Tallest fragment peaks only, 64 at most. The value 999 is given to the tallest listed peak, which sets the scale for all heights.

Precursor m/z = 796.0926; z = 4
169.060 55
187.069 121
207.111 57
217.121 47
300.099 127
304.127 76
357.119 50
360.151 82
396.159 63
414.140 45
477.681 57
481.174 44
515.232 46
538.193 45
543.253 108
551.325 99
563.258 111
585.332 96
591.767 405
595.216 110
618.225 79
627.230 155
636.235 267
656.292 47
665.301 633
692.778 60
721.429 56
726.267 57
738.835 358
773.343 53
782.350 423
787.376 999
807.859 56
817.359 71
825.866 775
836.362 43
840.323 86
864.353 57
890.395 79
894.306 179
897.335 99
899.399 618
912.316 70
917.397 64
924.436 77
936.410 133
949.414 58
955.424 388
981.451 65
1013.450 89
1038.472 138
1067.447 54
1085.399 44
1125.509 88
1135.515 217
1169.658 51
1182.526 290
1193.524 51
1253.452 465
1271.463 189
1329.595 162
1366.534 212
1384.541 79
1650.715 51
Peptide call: EGMGGGGGGHDPFDIFSSFFGSGGHPFGSHSR, probability 99%
Molecular formula: C140H189N41O44S
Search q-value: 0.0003
Peaks accounted for:
- 787.38: y7+
- 825.87: y16++
- 665.30: y13++
- 899.40: y17++
- 1253.45: b14-H2O+
- 782.35: y15++
- 591.77: y12++
- 955.42: y29+++
- 738.84: y14++
- 1182.53: y12+
- 636.24: b14++
- 1135.52: y21++
- 1366.53: b15-H2O+
- 1271.46: b14+
- 894.31: b11-H2O+
- 1329.60: y13+
- 627.23: b14-H2O++
- 1038.47: y10+
- 936.41: y28+++
- 300.10: b3-H2O+
- 187.07: b2+
- 563.26: y11++
- 543.25: y5+
- 1013.45: y19++
- 1125.51: y11+
- 360.15: int. DPF
- 890.40: y17-H2O++
- 1384.54: b15+
- 924.44: y8+
- 817.36: y16-NH3++
- 912.32: b11+
- 981.45: y9+
- 917.40: y27+++
- 692.78: b15++
- 169.06: b2-H2O+
- 773.34: y15-H2O++
- 1650.72: y16+
- 357.12: b4-H2O+
- 656.29: y13-H2O++
- 414.14: b5-H2O+

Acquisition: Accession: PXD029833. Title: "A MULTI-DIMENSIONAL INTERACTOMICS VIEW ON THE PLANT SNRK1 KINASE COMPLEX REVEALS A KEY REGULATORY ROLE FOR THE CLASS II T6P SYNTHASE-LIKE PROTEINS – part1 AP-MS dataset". This one is from Arabidopsis thaliana. Digestion protease: trypsin.